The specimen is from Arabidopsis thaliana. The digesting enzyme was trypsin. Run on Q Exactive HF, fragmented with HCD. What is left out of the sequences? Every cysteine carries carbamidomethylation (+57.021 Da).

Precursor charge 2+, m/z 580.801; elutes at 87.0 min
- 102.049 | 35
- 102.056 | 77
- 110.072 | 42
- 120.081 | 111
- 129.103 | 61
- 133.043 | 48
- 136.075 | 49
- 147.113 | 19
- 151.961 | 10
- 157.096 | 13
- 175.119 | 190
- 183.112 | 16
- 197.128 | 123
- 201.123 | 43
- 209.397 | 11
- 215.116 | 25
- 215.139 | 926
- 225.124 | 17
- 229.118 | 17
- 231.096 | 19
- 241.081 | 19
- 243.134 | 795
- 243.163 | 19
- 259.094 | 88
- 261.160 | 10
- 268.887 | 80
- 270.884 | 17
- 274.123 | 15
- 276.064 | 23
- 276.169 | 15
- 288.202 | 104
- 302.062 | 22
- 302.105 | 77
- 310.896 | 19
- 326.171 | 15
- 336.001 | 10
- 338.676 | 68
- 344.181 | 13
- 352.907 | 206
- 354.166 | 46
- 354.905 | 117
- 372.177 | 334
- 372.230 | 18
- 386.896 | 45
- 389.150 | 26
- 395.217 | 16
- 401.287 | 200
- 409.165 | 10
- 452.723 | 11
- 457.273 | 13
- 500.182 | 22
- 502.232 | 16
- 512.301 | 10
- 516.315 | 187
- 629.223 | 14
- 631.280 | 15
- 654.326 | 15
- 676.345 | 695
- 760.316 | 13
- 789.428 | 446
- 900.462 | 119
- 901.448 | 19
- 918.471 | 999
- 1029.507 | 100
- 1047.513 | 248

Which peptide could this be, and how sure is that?
LEEICDLLR (99%)

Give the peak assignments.
102.056	imm. E
133.043	imm. C(cam)
175.119	y1
201.123	int. DL-CO
215.139	a2
225.124	b2-H2O
229.118	int. DL
231.096	int. EE-CO
241.081	int. EE-H2O
243.134	b2
259.094	int. EE
274.123	int. IC
276.064	int. CD
288.202	y2
338.676	y5++
344.181	a3
354.166	b3-H2O
372.177	b3
389.150	int. ICD
395.217	y6++
401.287	y3
502.232	int. ICDL
516.315	y4
676.345	y5
760.316	b6
789.428	y6
900.462	y7-H2O
901.448	y7-NH3
918.471	y7
1029.507	y8-H2O
1047.513	y8